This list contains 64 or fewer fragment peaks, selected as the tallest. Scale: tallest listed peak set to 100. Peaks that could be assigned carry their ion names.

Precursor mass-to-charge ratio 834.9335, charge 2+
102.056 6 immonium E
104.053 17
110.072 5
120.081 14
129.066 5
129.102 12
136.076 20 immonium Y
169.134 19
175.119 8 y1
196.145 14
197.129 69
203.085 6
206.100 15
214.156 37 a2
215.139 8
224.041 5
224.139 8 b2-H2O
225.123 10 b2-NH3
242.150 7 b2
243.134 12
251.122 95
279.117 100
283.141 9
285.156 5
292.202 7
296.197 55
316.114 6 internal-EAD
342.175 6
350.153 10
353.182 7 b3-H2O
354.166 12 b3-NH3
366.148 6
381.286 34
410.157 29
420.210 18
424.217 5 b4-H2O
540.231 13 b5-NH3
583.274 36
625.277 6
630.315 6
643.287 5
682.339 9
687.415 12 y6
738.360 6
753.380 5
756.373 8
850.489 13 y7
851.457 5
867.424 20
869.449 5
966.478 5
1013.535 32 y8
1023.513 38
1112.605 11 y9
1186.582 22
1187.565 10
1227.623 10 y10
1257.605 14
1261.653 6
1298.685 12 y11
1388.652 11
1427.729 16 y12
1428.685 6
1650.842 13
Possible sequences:
- QIEADVYYGIQTLR (99%)
Chemical formula: C75H117N19O24 | Monoisotopic mass: 1667.8519 Da | Precursor mass error: +0.3 ppm | Explained intensity: 23% | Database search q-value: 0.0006 | Precursor neutral mass: 1667.852 Da | Order not fixed by the main ion series: Q1-I2, G9-L13

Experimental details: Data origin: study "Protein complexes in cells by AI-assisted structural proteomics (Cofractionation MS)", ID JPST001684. The sample material stems from Bacillus subtilis subsp. subtilis str. 168. Protein digestion was performed with trypsin. The mass spectrometer was Q Exactive.